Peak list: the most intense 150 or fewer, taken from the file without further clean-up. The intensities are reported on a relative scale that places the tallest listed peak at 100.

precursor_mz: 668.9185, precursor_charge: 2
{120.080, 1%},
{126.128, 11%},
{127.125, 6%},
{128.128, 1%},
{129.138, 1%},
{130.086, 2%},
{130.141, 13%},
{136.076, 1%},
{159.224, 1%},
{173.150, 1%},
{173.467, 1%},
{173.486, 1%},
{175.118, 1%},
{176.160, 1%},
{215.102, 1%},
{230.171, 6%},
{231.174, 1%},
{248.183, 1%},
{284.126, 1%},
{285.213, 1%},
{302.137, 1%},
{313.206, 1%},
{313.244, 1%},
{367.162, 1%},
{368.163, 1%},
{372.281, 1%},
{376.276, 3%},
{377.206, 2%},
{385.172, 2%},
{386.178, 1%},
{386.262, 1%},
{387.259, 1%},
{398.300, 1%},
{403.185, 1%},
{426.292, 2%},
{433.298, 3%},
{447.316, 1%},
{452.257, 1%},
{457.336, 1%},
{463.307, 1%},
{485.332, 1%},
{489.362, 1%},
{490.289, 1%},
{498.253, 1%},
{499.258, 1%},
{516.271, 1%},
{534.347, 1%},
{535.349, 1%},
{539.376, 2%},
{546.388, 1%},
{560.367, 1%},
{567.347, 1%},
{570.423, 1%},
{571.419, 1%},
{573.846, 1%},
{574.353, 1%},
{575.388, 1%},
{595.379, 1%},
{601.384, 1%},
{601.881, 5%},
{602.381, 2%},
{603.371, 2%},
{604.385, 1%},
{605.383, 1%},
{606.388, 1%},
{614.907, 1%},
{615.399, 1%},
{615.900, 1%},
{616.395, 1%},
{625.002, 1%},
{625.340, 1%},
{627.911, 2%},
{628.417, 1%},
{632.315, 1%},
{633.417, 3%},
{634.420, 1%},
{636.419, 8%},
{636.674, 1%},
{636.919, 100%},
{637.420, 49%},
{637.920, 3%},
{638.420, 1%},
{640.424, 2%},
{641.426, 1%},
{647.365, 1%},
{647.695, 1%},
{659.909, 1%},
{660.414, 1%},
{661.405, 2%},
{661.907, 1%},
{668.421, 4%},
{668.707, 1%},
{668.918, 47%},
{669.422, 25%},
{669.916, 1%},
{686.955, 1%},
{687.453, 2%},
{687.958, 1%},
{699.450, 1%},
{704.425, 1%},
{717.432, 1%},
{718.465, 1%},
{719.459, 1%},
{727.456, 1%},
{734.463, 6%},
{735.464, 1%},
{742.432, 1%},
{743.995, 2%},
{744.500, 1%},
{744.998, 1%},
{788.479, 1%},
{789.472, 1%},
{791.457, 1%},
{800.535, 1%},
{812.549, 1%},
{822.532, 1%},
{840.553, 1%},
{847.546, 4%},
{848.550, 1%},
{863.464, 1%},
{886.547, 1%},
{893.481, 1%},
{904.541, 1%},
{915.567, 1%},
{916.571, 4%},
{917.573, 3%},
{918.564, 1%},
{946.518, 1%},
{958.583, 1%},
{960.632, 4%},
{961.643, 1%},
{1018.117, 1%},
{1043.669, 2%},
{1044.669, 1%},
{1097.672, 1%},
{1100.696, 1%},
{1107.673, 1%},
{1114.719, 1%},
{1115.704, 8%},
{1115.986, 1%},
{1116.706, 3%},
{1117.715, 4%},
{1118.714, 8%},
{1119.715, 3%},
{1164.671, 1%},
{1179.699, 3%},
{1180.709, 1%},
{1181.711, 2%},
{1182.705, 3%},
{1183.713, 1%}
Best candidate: [TMT6plex]-M[Oxidation]LLTSLGK[TMT6plex] [90%]
PTMs: a TMT 6/10/11-plex tag on the N-terminus, oxidation on M1 and a TMT 6/10/11-plex tag on K8
Cleavages seen: 7 of 7
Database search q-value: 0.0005
Observed mass: 1335.822 Da
Order not shown by the fragments: none
Interpreted peaks: 636.92 is parent-CH4SO++, 637.42 is parent-CH4SO++ isotope, 668.92 is parent++, 669.42 is parent++ isotope, 130.14 is tag reporter, 126.13 is tag reporter, 127.13 is tag reporter, 230.17 is cleaved tag, 734.46 is y5, 960.63 is y7, 847.55 is y6, 633.42 is y4, 637.92 is parent-CH4SO++ 2nd isotope, 433.30 is y2, 376.28 is y1, 539.38 is b3-CH4SO, 377.21 is b1, 426.29 is b2-CH4SO, 603.37 is b3, 640.42 is b4-CH4SO, 735.46 is y5 isotope, 490.29 is b2, 961.64 is y7 isotope, 727.46 is b5-CH4SO, 848.55 is y6 isotope, 704.43 is b4, 634.42 is y4 isotope, 231.17 is cleaved tag isotope, 659.91 is parent-H2O++, 638.42 is parent-CH4SO++ 3rd isotope, 791.46 is b5, 904.54 is b6, 660.41 is parent-H2O++ isotope, 128.13 is tag reporter, 615.40 is y4-H2O, 129.14 is tag reporter, 641.43 is b4-CH4SO isotope, 717.43 is y5-NH3

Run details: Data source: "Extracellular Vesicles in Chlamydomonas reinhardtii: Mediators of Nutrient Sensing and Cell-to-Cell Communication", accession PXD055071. The specimen is from Chlamydomonas reinhardtii. Enzyme used for proteolysis: trypsin. The measurements used Orbitrap Fusion as the mass spectrometer and HCD for fragmentation.